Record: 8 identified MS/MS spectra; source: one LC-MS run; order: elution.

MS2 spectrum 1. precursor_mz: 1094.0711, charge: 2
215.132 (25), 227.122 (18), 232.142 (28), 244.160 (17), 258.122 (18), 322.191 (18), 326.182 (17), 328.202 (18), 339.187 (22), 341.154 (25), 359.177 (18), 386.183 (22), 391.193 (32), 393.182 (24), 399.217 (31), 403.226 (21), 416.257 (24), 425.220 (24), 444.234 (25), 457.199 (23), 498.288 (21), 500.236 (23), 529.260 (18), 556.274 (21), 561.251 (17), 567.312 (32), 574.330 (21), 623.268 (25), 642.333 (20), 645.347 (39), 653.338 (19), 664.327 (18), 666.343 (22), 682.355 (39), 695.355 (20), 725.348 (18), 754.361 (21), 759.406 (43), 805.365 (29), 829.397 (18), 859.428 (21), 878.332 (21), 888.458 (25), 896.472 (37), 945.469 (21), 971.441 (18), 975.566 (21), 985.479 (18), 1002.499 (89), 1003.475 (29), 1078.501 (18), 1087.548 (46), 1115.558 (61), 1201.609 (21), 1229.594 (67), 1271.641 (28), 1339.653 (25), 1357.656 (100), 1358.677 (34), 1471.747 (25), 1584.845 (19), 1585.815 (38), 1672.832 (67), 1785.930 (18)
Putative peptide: LTSTISNLQNINENASAALGR
Confidence in the match: 90%
Bond coverage: 8 of 20
Residues whose order the peaks leave open: L1-T4, I5-L8, Q9-I11, N14-A15, S16-A17, A18-L19, G20-R21
Interpreted peaks:
215.132 (25) (none), 227.122 (18) (none), 232.142 (28) (y2), 244.160 (17) (none), 258.122 (18) (none), 322.191 (18) (none), 326.182 (17) (none), 328.202 (18) (y3-NH3), 339.187 (22) (none), 341.154 (25) (none), 359.177 (18) (none), 386.183 (22) (none), 391.193 (32) (none), 393.182 (24) (none), 399.217 (31) (none), 403.226 (21) (b4), 416.257 (24) (y4), 425.220 (24) (none), 444.234 (25) (none), 457.199 (23) (none), 498.288 (21) (b5-H2O), 500.236 (23) (none), 529.260 (18) (none), 556.274 (21) (none), 561.251 (17) (none), 567.312 (32) (none), 574.330 (21) (y6), 623.268 (25) (none), 642.333 (20) (none), 645.347 (39) (none), 653.338 (19) (none), 664.327 (18) (none), 666.343 (22) (none), 682.355 (39) (none), 695.355 (20) (none), 725.348 (18) (none), 754.361 (21) (none), 759.406 (43) (y8), 805.365 (29) (none), 829.397 (18) (none), 859.428 (21) (none), 878.332 (21) (none), 888.458 (25) (y9), 896.472 (37) (none), 945.469 (21) (none), 971.441 (18) (none), 975.566 (21) (none), 985.479 (18) (y10-NH3), 1002.499 (89) (y10), 1003.475 (29) (none), 1078.501 (18) (none), 1087.548 (46) (none), 1115.558 (61) (none), 1201.609 (21) (none), 1229.594 (67) (none), 1271.641 (28) (none), 1339.653 (25) (y13-H2O), 1357.656 (100) (y13), 1358.677 (34) (none), 1471.747 (25) (none), 1584.845 (19) (none), 1585.815 (38) (none), 1672.832 (67) (none), 1785.930 (18) (none)

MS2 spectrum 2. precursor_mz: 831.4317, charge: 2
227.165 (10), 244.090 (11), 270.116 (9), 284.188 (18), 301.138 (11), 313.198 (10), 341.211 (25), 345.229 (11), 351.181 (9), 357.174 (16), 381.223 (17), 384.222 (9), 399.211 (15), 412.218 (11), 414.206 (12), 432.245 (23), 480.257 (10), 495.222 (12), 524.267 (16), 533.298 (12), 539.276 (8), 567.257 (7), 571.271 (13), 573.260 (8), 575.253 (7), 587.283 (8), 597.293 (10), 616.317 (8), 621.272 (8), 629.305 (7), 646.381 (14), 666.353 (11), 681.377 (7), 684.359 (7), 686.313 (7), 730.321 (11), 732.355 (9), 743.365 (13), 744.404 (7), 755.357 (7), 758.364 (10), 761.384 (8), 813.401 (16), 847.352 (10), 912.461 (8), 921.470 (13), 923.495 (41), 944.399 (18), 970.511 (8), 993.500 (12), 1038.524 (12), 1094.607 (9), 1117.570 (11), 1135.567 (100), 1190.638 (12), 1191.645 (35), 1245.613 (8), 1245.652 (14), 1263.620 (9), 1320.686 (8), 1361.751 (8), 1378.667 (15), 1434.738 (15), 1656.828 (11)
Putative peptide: GLIDQPDGGYLTSLGR
Confidence in the match: 99%
Bond coverage: 8 of 15
Residues whose order the peaks leave open: G1-I3, G8-Y10, T12-S13, L14-R16
Interpreted peaks:
227.165 (10) (none), 244.090 (11) (none), 270.116 (9) (none), 284.188 (18) (none), 301.138 (11) (none), 313.198 (10) (none), 341.211 (25) (none), 345.229 (11) (y3), 351.181 (9) (none), 357.174 (16) (internal IDQ), 381.223 (17) (none), 384.222 (9) (none), 399.211 (15) (none), 412.218 (11) (none), 414.206 (12) (none), 432.245 (23) (none), 480.257 (10) (none), 495.222 (12) (none), 524.267 (16) (none), 533.298 (12) (y5), 539.276 (8) (none), 567.257 (7) (none), 571.271 (13) (none), 573.260 (8) (none), 575.253 (7) (none), 587.283 (8) (none), 597.293 (10) (none), 616.317 (8) (none), 621.272 (8) (none), 629.305 (7) (none), 646.381 (14) (y6), 666.353 (11) (none), 681.377 (7) (none), 684.359 (7) (none), 686.313 (7) (none), 730.321 (11) (none), 732.355 (9) (none), 743.365 (13) (none), 744.404 (7) (none), 755.357 (7) (none), 758.364 (10) (none), 761.384 (8) (none), 813.401 (16) (none), 847.352 (10) (none), 912.461 (8) (none), 921.470 (13) (none), 923.495 (41) (y9), 944.399 (18) (none), 970.511 (8) (none), 993.500 (12) (none), 1038.524 (12) (y10), 1094.607 (9) (none), 1117.570 (11) (y11-H2O), 1135.567 (100) (y11), 1190.638 (12) (none), 1191.645 (35) (none), 1245.613 (8) (y12-H2O), 1245.652 (14) (none), 1263.620 (9) (y12), 1320.686 (8) (none), 1361.751 (8) (none), 1378.667 (15) (y13), 1434.738 (15) (none), 1656.828 (11) (none)

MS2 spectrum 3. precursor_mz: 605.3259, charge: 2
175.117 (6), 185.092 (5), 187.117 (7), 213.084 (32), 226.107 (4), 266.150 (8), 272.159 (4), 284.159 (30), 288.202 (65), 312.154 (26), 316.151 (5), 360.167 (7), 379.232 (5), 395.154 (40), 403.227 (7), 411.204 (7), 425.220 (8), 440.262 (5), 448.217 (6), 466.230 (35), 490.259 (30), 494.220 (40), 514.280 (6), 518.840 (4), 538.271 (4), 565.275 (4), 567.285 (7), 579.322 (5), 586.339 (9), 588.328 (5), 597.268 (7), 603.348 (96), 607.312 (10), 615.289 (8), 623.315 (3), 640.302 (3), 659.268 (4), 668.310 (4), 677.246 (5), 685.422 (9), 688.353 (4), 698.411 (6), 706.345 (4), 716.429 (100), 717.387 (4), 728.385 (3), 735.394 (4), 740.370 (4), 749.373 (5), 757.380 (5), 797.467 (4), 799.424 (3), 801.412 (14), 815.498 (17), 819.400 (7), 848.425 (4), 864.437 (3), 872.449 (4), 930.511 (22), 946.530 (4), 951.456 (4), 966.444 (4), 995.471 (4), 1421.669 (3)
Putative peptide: [Gln->pyro-Glu]-QAPDVIISDIR
Confidence in the match: 99%
Bond coverage: 9 of 10
Residues whose order the peaks leave open: Q1-A2
Interpreted peaks:
175.117 (6) (y1), 185.092 (5) (internal PD-CO), 187.117 (7) (none), 213.084 (32) (internal PD), 226.107 (4) (none), 266.150 (8) (none), 272.159 (4) (none), 284.159 (30) (none), 288.202 (65) (y2), 312.154 (26) (internal PDV), 316.151 (5) (internal ISD), 360.167 (7) (none), 379.232 (5) (none), 395.154 (40) (b4), 403.227 (7) (y3), 411.204 (7) (none), 425.220 (8) (none), 440.262 (5) (none), 448.217 (6) (none), 466.230 (35) (a5), 490.259 (30) (y4), 494.220 (40) (b5), 514.280 (6) (y9^2+), 518.840 (4) (none), 538.271 (4) (none), 565.275 (4) (none), 567.285 (7) (none), 579.322 (5) (none), 586.339 (9) (none), 588.328 (5) (none), 597.268 (7) (none), 603.348 (96) (y5), 607.312 (10) (b6), 615.289 (8) (none), 623.315 (3) (none), 640.302 (3) (none), 659.268 (4) (none), 668.310 (4) (none), 677.246 (5) (none), 685.422 (9) (none), 688.353 (4) (none), 698.411 (6) (y6-H2O), 706.345 (4) (none), 716.429 (100) (y6), 717.387 (4) (none), 728.385 (3) (none), 735.394 (4) (none), 740.370 (4) (none), 749.373 (5) (none), 757.380 (5) (none), 797.467 (4) (none), 799.424 (3) (none), 801.412 (14) (none), 815.498 (17) (y7), 819.400 (7) (none), 848.425 (4) (none), 864.437 (3) (none), 872.449 (4) (none), 930.511 (22) (y8), 946.530 (4) (none), 951.456 (4) (none), 966.444 (4) (none), 995.471 (4) (none), 1421.669 (3) (none)

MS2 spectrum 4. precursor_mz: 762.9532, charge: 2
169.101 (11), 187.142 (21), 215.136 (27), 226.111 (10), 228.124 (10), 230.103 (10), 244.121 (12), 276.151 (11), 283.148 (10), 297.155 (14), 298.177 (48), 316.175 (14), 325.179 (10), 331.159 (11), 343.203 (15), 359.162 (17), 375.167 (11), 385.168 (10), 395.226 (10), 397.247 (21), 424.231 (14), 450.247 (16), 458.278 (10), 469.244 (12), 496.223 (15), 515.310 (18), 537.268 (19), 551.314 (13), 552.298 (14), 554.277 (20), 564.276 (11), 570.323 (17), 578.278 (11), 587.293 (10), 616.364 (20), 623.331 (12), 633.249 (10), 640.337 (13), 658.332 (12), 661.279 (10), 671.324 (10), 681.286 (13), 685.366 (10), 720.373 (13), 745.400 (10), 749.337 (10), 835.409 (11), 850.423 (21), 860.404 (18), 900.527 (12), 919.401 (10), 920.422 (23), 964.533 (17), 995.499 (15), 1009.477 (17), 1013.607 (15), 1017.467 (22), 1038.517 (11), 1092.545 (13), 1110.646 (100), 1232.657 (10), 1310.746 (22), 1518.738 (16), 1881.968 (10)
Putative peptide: TITVPLNAVTGPTLK
Confidence in the match: 90%
Bond coverage: 6 of 14
Residues whose order the peaks leave open: T1-I2, T3-V4, N7-V9, G11-K15
Interpreted peaks:
169.101 (11) (none), 187.142 (21) (a2), 215.136 (27) (b2), 226.111 (10) (none), 228.124 (10) (none), 230.103 (10) (none), 244.121 (12) (none), 276.151 (11) (none), 283.148 (10) (none), 297.155 (14) (none), 298.177 (48) (b3-H2O), 316.175 (14) (none), 325.179 (10) (none), 331.159 (11) (none), 343.203 (15) (none), 359.162 (17) (none), 375.167 (11) (none), 385.168 (10) (none), 395.226 (10) (none), 397.247 (21) (b4-H2O), 424.231 (14) (none), 450.247 (16) (none), 458.278 (10) (none), 469.244 (12) (none), 496.223 (15) (none), 515.310 (18) (y5), 537.268 (19) (none), 551.314 (13) (none), 552.298 (14) (none), 554.277 (20) (none), 564.276 (11) (none), 570.323 (17) (none), 578.278 (11) (none), 587.293 (10) (none), 616.364 (20) (y6), 623.331 (12) (none), 633.249 (10) (none), 640.337 (13) (none), 658.332 (12) (none), 661.279 (10) (none), 671.324 (10) (none), 681.286 (13) (none), 685.366 (10) (none), 720.373 (13) (none), 745.400 (10) (none), 749.337 (10) (none), 835.409 (11) (none), 850.423 (21) (none), 860.404 (18) (none), 900.527 (12) (y9), 919.401 (10) (none), 920.422 (23) (none), 964.533 (17) (none), 995.499 (15) (none), 1009.477 (17) (none), 1013.607 (15) (y10), 1017.467 (22) (none), 1038.517 (11) (none), 1092.545 (13) (none), 1110.646 (100) (y11), 1232.657 (10) (none), 1310.746 (22) (y13), 1518.738 (16) (none), 1881.968 (10) (none)

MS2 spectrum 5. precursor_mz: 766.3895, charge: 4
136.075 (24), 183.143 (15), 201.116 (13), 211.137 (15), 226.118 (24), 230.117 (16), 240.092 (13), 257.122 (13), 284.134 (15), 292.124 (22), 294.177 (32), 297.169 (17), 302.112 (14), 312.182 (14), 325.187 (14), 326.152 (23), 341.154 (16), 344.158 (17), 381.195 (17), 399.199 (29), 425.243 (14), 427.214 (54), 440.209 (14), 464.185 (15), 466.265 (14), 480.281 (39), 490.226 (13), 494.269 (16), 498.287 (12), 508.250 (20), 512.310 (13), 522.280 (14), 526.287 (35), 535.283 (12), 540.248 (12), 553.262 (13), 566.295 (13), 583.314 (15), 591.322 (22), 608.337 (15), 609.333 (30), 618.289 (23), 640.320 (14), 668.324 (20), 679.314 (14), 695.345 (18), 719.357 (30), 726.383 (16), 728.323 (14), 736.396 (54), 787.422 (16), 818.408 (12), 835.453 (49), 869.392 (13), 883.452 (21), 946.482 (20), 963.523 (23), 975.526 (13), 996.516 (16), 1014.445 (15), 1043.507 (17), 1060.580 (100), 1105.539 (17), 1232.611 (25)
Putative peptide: VTPITDVTQQINTQYQGDPQVQQSVFK
Confidence in the match: 90%
Bond coverage: 9 of 26
Residues whose order the peaks leave open: V1-T5, D6-Q16, G17-D18, S24-V25, F26-K27
Interpreted peaks:
136.075 (24) (immonium Y), 183.143 (15) (none), 201.116 (13) (none), 211.137 (15) (none), 226.118 (24) (none), 230.117 (16) (none), 240.092 (13) (none), 257.122 (13) (none), 284.134 (15) (none), 292.124 (22) (none), 294.177 (32) (y2), 297.169 (17) (none), 302.112 (14) (none), 312.182 (14) (none), 325.187 (14) (internal PQV), 326.152 (23) (none), 341.154 (16) (none), 344.158 (17) (none), 381.195 (17) (none), 399.199 (29) (none), 425.243 (14) (none), 427.214 (54) (internal PITD), 440.209 (14) (internal DPQV), 464.185 (15) (none), 466.265 (14) (none), 480.281 (39) (y4), 490.226 (13) (none), 494.269 (16) (none), 498.287 (12) (none), 508.250 (20) (none), 512.310 (13) (b5), 522.280 (14) (y9-NH3^2+), 526.287 (35) (internal PITDV), 535.283 (12) (none), 540.248 (12) (none), 553.262 (13) (none), 566.295 (13) (none), 583.314 (15) (none), 591.322 (22) (y5-NH3), 608.337 (15) (y5), 609.333 (30) (b6-H2O), 618.289 (23) (none), 640.320 (14) (none), 668.324 (20) (none), 679.314 (14) (none), 695.345 (18) (none), 719.357 (30) (none), 726.383 (16) (none), 728.323 (14) (none), 736.396 (54) (y6), 787.422 (16) (none), 818.408 (12) (none), 835.453 (49) (y7), 869.392 (13) (none), 883.452 (21) (none), 946.482 (20) (y8-NH3), 963.523 (23) (y8), 975.526 (13) (none), 996.516 (16) (none), 1014.445 (15) (none), 1043.507 (17) (none), 1060.580 (100) (y9), 1105.539 (17) (none), 1232.611 (25) (y11)

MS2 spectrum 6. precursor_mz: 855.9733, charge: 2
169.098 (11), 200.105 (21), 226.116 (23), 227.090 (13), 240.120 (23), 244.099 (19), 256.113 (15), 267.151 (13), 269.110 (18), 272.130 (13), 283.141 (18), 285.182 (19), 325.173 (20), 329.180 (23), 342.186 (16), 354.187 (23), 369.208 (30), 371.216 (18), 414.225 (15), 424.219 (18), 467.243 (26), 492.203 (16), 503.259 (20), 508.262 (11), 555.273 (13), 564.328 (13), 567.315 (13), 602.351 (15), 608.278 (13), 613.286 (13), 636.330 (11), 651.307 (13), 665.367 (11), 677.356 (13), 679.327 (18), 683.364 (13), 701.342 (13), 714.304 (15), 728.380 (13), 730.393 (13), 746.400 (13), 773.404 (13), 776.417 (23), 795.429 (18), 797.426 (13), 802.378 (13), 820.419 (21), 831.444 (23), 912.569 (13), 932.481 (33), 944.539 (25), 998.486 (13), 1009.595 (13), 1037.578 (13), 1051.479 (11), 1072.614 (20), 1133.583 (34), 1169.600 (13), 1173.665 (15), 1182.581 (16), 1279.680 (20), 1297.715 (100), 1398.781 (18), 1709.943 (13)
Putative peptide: AAGLTPQQLTQVLENK
Confidence in the match: 90%
Bond coverage: 7 of 15
Residues whose order the peaks leave open: A1-G3, P6-Q7, T10-Q11, V12-K16
Interpreted peaks:
169.098 (11) (none), 200.105 (21) (b3), 226.116 (23) (none), 227.090 (13) (none), 240.120 (23) (none), 244.099 (19) (none), 256.113 (15) (none), 267.151 (13) (none), 269.110 (18) (none), 272.130 (13) (none), 283.141 (18) (none), 285.182 (19) (none), 325.173 (20) (none), 329.180 (23) (internal TQV), 342.186 (16) (none), 354.187 (23) (none), 369.208 (30) (none), 371.216 (18) (none), 414.225 (15) (none), 424.219 (18) (none), 467.243 (26) (none), 492.203 (16) (none), 503.259 (20) (none), 508.262 (11) (none), 555.273 (13) (none), 564.328 (13) (none), 567.315 (13) (none), 602.351 (15) (y5), 608.278 (13) (none), 613.286 (13) (none), 636.330 (11) (none), 651.307 (13) (none), 665.367 (11) (none), 677.356 (13) (none), 679.327 (18) (none), 683.364 (13) (none), 701.342 (13) (none), 714.304 (15) (none), 728.380 (13) (none), 730.393 (13) (none), 746.400 (13) (none), 773.404 (13) (none), 776.417 (23) (y14-NH3^2+), 795.429 (18) (none), 797.426 (13) (none), 802.378 (13) (none), 820.419 (21) (none), 831.444 (23) (y7), 912.569 (13) (none), 932.481 (33) (none), 944.539 (25) (y8), 998.486 (13) (none), 1009.595 (13) (none), 1037.578 (13) (none), 1051.479 (11) (none), 1072.614 (20) (y9), 1133.583 (34) (none), 1169.600 (13) (none), 1173.665 (15) (none), 1182.581 (16) (none), 1279.680 (20) (y11-H2O), 1297.715 (100) (y11), 1398.781 (18) (y12), 1709.943 (13) (none)

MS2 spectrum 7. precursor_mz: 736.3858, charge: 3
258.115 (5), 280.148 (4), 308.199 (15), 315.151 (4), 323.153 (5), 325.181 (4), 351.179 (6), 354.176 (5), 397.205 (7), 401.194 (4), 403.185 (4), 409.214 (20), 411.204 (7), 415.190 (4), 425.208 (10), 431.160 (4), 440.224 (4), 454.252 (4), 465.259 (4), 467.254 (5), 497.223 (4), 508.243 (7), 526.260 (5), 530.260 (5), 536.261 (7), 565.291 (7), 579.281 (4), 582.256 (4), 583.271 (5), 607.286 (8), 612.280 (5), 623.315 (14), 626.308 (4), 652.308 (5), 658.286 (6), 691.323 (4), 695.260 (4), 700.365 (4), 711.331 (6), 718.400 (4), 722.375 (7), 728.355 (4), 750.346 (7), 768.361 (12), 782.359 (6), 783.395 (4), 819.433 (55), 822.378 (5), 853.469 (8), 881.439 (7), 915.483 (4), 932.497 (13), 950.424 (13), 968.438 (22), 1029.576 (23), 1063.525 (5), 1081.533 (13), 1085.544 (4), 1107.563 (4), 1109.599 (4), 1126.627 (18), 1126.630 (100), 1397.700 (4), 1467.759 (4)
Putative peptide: EAPAAGGATGGAGIPPIPVVDFSR
Confidence in the match: 90%
Bond coverage: 7 of 23
Residues whose order the peaks leave open: E1-G13, P16-I17, V20-D21, F22-R24
Interpreted peaks:
258.115 (5) (none), 280.148 (4) (none), 308.199 (15) (internal IPP), 315.151 (4) (none), 323.153 (5) (none), 325.181 (4) (none), 351.179 (6) (none), 354.176 (5) (internal PAAGG), 397.205 (7) (none), 401.194 (4) (none), 403.185 (4) (none), 409.214 (20) (y3), 411.204 (7) (none), 415.190 (4) (none), 425.208 (10) (none), 431.160 (4) (none), 440.224 (4) (none), 454.252 (4) (none), 465.259 (4) (none), 467.254 (5) (none), 497.223 (4) (none), 508.243 (7) (none), 526.260 (5) (none), 530.260 (5) (none), 536.261 (7) (none), 565.291 (7) (none), 579.281 (4) (none), 582.256 (4) (none), 583.271 (5) (none), 607.286 (8) (b8-H2O), 612.280 (5) (none), 623.315 (14) (y5), 626.308 (4) (none), 652.308 (5) (none), 658.286 (6) (none), 691.323 (4) (none), 695.260 (4) (none), 700.365 (4) (none), 711.331 (6) (none), 718.400 (4) (none), 722.375 (7) (y6), 728.355 (4) (none), 750.346 (7) (none), 768.361 (12) (none), 782.359 (6) (none), 783.395 (4) (none), 819.433 (55) (y7), 822.378 (5) (b11-H2O), 853.469 (8) (none), 881.439 (7) (none), 915.483 (4) (y8-NH3), 932.497 (13) (none), 950.424 (13) (b13-H2O), 968.438 (22) (b13), 1029.576 (23) (y9), 1063.525 (5) (b14-H2O), 1081.533 (13) (b14), 1085.544 (4) (none), 1107.563 (4) (none), 1109.599 (4) (y10-NH3), 1126.627 (18) (y10), 1126.630 (100) (none), 1397.700 (4) (none), 1467.759 (4) (b18-H2O)

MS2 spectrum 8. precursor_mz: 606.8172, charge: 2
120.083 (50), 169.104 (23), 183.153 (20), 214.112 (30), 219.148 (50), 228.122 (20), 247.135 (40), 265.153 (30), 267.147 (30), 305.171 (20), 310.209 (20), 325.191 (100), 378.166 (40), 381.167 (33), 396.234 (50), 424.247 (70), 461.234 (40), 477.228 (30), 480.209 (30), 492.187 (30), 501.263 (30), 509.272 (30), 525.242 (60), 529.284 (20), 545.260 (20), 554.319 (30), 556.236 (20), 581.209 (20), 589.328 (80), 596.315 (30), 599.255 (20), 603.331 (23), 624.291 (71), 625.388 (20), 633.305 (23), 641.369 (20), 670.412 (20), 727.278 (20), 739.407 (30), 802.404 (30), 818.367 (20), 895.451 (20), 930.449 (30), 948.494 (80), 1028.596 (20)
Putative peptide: VFVDYPINVF
Confidence in the match: 85%
Bond coverage: 3 of 9
Residues whose order the peaks leave open: V1-D4, P6-N8, V9-F10
Interpreted peaks:
120.083 (50) (immonium F), 169.104 (23) (none), 183.153 (20) (none), 214.112 (30) (none), 219.148 (50) (a2), 228.122 (20) (none), 247.135 (40) (none), 265.153 (30) (y2), 267.147 (30) (none), 305.171 (20) (none), 310.209 (20) (none), 325.191 (100) (none), 378.166 (40) (none), 381.167 (33) (none), 396.234 (50) (none), 424.247 (70) (none), 461.234 (40) (b4), 477.228 (30) (none), 480.209 (30) (none), 492.187 (30) (none), 501.263 (30) (none), 509.272 (30) (none), 525.242 (60) (none), 529.284 (20) (none), 545.260 (20) (none), 554.319 (30) (none), 556.236 (20) (none), 581.209 (20) (none), 589.328 (80) (y5), 596.315 (30) (none), 599.255 (20) (none), 603.331 (23) (none), 624.291 (71) (b5), 625.388 (20) (none), 633.305 (23) (none), 641.369 (20) (none), 670.412 (20) (none), 727.278 (20) (none), 739.407 (30) (none), 802.404 (30) (none), 818.367 (20) (none), 895.451 (20) (none), 930.449 (30) (b8-H2O), 948.494 (80) (b8), 1028.596 (20) (none)

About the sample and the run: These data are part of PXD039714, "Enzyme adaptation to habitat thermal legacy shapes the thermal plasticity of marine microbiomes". Sediment microbial proteins extracted, stacking SDS-PAGE gel, in-gel trypsin digestion, C18 StageTip desalting, nanoLC C18 (75 µm x 15 cm) on TripleTOF 5600, searched against site metagenomes. Sample details: organism: marine sediment microbial community; material: marine sediment proteome. The protease used was trypsin. Analysis was carried out on TripleTOF 5600.